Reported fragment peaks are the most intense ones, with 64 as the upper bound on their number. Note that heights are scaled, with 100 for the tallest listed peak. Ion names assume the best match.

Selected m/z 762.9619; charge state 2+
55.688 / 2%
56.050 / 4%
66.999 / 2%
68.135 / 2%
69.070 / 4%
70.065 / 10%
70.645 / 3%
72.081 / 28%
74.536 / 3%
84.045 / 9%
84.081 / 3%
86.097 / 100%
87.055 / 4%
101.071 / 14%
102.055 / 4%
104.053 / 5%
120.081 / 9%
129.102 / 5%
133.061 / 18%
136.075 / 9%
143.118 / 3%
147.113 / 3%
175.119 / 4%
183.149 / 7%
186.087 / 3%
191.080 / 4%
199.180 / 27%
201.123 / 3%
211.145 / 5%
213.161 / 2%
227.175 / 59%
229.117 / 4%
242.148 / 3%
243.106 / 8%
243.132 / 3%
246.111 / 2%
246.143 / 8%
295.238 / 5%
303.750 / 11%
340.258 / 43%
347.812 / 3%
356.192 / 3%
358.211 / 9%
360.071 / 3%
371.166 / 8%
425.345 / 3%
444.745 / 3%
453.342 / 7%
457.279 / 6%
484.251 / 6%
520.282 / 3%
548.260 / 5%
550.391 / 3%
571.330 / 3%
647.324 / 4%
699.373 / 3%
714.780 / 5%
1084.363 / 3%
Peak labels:
ion	m/z
imm(P)	70.065
imm(V)	72.081
imm(Q-17)	84.045
imm(L/I)	86.097
imm(N)	87.055
imm(Q)	101.071
imm(F)	120.081
y1	133.061
internal LP-28	183.149
a2	199.180
internal LP	211.145
b2	227.175
y2-17	229.117
internal QI	242.148
internal NQ	243.106
y2	246.143
b3	340.258
y3-18	356.192
internal PIF	358.211
internal NQQ	371.166
a4	425.345
b4	453.342
internal PIFV	457.279
y4-18	484.251
b5	550.391
Suggested sequence: LILLPIFVNQQIN
P(correct): 0.99
Alternative assignments: n/a
Elemental formula: C73H121N17O18
Mass error: +1.1 ppm
Matched intensity: 76%
Species: Fructobacillus tropaeoli
Precursor neutral mass: 1523.909 Da
Residues whose order the peaks leave open: I6-Q11

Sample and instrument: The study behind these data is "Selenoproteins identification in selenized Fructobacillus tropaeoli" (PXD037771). The specimen is from Fructobacillus tropaeoli. Proteolytic enzyme: trypsin. Which instrument and fragmentation? Q Exactive HF and HCD.